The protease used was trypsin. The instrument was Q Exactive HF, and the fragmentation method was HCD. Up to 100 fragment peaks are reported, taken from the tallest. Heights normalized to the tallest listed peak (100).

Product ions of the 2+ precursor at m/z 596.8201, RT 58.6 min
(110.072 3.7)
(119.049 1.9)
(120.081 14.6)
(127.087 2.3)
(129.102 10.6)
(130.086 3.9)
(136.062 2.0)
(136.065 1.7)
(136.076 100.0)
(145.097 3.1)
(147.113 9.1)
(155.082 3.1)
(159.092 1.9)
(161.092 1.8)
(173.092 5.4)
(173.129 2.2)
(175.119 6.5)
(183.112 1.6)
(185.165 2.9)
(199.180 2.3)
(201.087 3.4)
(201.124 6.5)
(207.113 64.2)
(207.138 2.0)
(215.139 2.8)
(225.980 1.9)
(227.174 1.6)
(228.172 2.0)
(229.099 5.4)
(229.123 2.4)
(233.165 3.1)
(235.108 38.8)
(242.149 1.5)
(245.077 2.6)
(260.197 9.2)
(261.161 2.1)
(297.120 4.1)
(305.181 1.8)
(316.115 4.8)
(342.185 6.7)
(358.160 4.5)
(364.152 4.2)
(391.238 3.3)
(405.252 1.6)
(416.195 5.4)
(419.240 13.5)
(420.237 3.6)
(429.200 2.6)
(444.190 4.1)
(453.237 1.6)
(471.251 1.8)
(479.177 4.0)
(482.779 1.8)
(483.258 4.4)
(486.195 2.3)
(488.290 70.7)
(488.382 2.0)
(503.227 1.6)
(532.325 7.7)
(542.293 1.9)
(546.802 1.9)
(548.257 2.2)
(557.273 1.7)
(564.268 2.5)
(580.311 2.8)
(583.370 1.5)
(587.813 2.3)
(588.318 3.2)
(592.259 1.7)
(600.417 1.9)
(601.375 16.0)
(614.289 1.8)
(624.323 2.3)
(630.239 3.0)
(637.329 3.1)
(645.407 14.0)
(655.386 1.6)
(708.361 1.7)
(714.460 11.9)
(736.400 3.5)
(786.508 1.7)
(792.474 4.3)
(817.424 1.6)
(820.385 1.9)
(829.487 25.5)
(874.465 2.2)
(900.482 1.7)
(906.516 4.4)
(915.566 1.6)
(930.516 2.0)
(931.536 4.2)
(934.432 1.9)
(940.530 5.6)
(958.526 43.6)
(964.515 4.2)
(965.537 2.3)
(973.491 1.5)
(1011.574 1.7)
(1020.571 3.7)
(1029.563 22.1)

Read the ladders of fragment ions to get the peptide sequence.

The precursor, m/z 596.8201 with charge state 2+, has neutral mass 1191.626 Da.

y ladder from the C-terminus, baseline water + proton = 19.018:
y1 147.113: +128.095 = K
y2 260.197: +113.084 = L/I
y3 391.238: +131.041 = M
y4 488.290: +97.052 = P
y5 601.375: +113.085 = L/I
y6 714.460: +113.085 = L/I
y7 829.487: +115.027 = D
y8 958.526: +129.039 = E
y9 1029.563: +71.037 = A
Last y ion to MH+: 163.07 = Y

b ions: N-terminus first, starting mass one proton (1.007):
b2 235.108: +234.101 = a gap that could be A + Y, or F + S, or H + P
b3 364.152: +129.044 = E
b4 479.177: +115.025 = D
b5 592.259: +113.082 = L/I

The sequence assigned to this spectrum is YAEDLLPMLK, and its computed mass is 1191.621 Da. These steps cannot tell L from I.

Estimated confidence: near certain
Matched peaks:
136.076 → Imm-Y
488.290 → y(4)
207.113 → a(2)
958.526 → y(8)
235.108 → b(2)
829.487 → y(7)
1029.563 → y(9)
601.375 → y(5)
714.460 → y(6)
129.102 → y(1)-H2O
260.197 → y(2)
147.113 → y(1)
342.185 → internal-LPM
229.099 → internal-PM
316.115 → internal-AED
358.160 → internal-EDL
364.152 → b(3)
479.177 → b(4)
130.086 → y(1)-NH3
201.087 → internal-AE
391.238 → y(3)
588.318 → parent-H2O^2+ 13C
245.077 → internal-ED
429.200 → internal-AEDL
564.268 → a(5)
199.180 → internal-LL-CO
587.813 → parent-H2O^2+
471.251 → y(8)-NH3^2+
592.259 → b(5)
227.174 → internal-LL
Probable co-eluting peptide: ATNNFLLPFR [z=2] - b(2) 173.092, y(1) 175.119, y(3) 419.240, y(4) 532.325, y(5) 645.407, y(6) 792.474, y(7) 906.516